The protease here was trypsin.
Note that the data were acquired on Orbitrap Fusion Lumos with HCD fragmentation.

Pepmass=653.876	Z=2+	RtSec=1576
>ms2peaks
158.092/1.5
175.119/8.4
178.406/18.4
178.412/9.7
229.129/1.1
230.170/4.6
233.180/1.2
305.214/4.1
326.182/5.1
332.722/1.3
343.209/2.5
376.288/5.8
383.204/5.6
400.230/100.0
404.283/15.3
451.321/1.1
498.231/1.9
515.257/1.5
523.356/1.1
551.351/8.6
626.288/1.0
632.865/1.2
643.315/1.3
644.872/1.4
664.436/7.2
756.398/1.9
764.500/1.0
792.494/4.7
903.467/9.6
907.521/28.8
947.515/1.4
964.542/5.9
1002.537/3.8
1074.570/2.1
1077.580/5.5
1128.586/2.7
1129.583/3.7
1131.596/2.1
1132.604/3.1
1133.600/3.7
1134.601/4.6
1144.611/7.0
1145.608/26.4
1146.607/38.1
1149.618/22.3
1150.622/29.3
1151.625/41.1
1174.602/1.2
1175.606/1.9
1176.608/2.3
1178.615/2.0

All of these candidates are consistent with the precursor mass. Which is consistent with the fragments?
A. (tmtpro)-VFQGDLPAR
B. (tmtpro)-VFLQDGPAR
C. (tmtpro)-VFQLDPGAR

B; (tmtpro)-VFLQDGPAR. Matched b and y ions per candidate: 7 for A, 13 for B and 9 for C.

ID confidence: 0.99
Explained peaks: 400.230 [y4], 907.521 [b5], 404.283 [b1], 903.467 [y8], 551.351 [b2], 175.119 [y1], 664.436 [b3], 964.542 [b6], 376.288 [a1], 383.204 [y4-NH3], 326.182 [y3-NH3], 792.494 [b4], 305.214 [cleaved tag], 343.209 [y3], 756.398 [y7], 498.231 [y5-NH3], 158.092 [y1-NH3], 515.257 [y5], 644.872 [prec-H2O²⁺], 947.515 [b6-NH3], 643.315 [y6], 523.356 [a2], 229.129 [y2-NH3], 626.288 [y6-NH3], 764.500 [a4]